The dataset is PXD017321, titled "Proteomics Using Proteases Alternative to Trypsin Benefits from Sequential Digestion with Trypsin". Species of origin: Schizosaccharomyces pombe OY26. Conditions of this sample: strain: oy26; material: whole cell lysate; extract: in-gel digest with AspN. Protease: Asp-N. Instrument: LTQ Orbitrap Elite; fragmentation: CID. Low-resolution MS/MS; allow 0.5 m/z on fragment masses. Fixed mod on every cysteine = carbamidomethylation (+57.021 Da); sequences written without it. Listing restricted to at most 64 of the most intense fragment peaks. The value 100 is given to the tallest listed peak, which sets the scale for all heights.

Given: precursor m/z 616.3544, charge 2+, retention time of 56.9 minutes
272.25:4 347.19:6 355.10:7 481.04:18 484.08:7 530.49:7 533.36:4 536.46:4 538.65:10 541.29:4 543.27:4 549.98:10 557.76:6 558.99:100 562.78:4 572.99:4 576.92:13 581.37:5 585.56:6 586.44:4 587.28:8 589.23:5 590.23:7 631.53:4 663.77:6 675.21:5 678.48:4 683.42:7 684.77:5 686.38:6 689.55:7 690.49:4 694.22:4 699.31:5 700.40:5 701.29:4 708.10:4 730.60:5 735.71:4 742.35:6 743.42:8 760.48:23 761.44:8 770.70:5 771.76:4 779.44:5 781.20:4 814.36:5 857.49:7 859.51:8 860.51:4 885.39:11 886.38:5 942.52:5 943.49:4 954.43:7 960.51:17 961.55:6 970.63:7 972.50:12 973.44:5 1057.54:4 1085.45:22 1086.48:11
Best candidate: DGVTVARSVSLK
How sure: 99%
Calculated mass: 1230.6932 Da
Precursor error: +0.8 ppm
Measured neutral mass: 1230.694 Da
Ion assignments:
y3: 347.19
y5: 533.36
y6: 689.55
y7: 760.48
y8: 859.51
y9: 960.51
y9++: 481.04
y11++: 558.99
b3: 272.25
b6: 543.27
b7: 699.31
b9: 885.39
b10: 972.50
b11: 1085.45
y7-H2O: 742.35
y7-NH3: 743.42
y9-H2O: 942.52
y11-H2O++: 549.98
b4-H2O: 355.10
b10-H2O: 954.43
y7 iso1: 761.44
y8 iso1: 860.51
b9 iso1: 886.38
y9 iso1: 961.55
b10 iso1: 973.44
b11 iso1: 1086.48